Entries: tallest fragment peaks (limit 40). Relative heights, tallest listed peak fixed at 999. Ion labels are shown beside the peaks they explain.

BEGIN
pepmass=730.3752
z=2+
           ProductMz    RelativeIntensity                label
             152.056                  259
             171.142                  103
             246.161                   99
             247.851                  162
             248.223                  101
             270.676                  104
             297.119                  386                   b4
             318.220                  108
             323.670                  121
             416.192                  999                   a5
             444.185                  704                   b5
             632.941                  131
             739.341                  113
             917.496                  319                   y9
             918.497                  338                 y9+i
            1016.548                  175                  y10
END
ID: [Gln->pyro-Glu]-QAGGFVDDVSALVAK
ID confidence: toss-up
Runners-up: none

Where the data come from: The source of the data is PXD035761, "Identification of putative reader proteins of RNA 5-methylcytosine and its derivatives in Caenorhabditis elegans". Organism: Caenorhabditis elegans. Sample details: material: whole worm lysate, RNA bait pulldown; time: gravid adult; medium: NGM plates with E. coli HB101. Proteins were cut into peptides with trypsin. Source instrument: Q Exactive. The software merged each recognised isotope cluster into one peak at charge 1.